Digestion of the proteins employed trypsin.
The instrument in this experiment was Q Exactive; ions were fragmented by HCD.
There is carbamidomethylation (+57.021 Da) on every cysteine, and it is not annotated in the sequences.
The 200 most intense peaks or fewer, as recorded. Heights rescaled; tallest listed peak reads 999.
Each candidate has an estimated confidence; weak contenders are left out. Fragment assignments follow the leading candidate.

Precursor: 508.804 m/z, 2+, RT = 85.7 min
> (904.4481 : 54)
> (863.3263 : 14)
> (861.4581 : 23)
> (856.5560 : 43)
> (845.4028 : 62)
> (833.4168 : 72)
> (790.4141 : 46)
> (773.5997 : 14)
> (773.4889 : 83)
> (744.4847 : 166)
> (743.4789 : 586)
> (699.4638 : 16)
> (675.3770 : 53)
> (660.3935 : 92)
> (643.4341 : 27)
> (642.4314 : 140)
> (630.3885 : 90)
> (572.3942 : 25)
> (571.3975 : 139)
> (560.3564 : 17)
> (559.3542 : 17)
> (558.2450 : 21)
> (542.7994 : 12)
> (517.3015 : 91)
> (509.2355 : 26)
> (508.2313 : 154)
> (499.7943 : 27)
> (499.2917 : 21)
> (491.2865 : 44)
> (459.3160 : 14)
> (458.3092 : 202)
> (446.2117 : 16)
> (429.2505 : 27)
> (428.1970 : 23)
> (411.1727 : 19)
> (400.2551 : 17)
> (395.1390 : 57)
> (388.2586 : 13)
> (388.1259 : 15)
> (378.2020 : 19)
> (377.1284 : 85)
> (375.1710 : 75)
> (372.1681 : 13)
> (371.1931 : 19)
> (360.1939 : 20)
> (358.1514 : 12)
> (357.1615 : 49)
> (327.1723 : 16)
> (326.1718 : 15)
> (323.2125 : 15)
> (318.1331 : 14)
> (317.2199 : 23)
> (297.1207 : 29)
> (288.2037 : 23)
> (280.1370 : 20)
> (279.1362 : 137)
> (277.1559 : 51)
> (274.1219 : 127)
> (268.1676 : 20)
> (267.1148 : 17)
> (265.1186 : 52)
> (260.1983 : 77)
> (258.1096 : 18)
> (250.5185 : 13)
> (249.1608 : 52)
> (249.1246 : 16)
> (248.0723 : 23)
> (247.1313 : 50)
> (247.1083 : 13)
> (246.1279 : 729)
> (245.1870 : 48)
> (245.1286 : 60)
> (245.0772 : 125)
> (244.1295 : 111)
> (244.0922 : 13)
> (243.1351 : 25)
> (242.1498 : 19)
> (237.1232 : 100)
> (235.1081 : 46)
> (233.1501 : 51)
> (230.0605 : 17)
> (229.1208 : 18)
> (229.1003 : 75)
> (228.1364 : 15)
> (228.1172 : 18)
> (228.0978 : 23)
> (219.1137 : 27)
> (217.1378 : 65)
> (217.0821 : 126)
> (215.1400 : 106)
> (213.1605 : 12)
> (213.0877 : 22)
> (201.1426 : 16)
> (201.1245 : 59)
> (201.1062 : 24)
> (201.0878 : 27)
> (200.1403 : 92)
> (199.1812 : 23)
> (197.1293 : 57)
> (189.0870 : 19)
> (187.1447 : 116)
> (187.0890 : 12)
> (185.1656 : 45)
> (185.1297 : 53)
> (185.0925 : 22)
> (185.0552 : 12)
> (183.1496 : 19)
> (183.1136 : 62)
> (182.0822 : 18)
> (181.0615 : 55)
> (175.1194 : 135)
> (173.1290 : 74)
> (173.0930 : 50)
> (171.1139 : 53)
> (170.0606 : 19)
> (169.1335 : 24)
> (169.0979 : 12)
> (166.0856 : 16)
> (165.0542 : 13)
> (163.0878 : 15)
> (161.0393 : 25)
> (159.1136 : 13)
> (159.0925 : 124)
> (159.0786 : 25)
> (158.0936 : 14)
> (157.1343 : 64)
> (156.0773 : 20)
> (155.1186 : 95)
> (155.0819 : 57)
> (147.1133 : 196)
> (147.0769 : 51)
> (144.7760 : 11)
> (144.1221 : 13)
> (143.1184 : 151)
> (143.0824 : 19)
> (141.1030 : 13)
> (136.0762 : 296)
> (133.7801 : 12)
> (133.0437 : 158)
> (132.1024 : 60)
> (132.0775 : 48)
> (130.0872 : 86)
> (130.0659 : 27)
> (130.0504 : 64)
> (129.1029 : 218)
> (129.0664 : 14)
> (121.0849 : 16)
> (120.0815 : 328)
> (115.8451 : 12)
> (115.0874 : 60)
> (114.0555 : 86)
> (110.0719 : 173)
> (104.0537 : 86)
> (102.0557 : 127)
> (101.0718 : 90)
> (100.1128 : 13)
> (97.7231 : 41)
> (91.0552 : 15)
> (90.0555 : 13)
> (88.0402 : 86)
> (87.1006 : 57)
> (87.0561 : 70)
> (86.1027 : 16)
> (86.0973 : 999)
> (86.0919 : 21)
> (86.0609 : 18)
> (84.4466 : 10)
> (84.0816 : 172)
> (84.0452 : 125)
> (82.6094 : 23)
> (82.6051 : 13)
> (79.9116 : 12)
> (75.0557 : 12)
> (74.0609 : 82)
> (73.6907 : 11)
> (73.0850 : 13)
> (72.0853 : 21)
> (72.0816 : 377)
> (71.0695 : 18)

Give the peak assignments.
175.1194 y1 | 288.2037 y2 | 458.3092 y4 | 571.3975 y5 | 642.4314 y6 | 743.4789 y7 | 856.5560 y8 | 274.1219 b2 | 375.1710 b3 | 446.2117 b4 | 158.0936 y1-NH3 | 357.1615 b3-H2O | 428.1970 b4-H2O | 133.0437 a1 | 246.1279 a2 | 499.7943 p-H2O²⁺ | 242.1498 AIG internal | 74.0609 Imm-T | 86.0973 Imm-L/I | 87.1006 Imm-L/I M+1 | 247.1313 a2 M+1 | 459.3160 y4 M+1 | 643.4341 y6 M+1 | 744.4847 y7 M+1

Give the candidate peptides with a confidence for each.
CLTAIGIIR (99%)

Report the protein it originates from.
26S proteasome non-ATPase regulatory subunit 13 (NEMVEDRAFT_v1g79078, A7RF73), residues 114 to 122.

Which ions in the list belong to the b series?
b2, b3 and b4.

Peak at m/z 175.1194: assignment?
You are looking at y1 at m/z 175.1194, which corresponds to the last residue (R), charge 1+.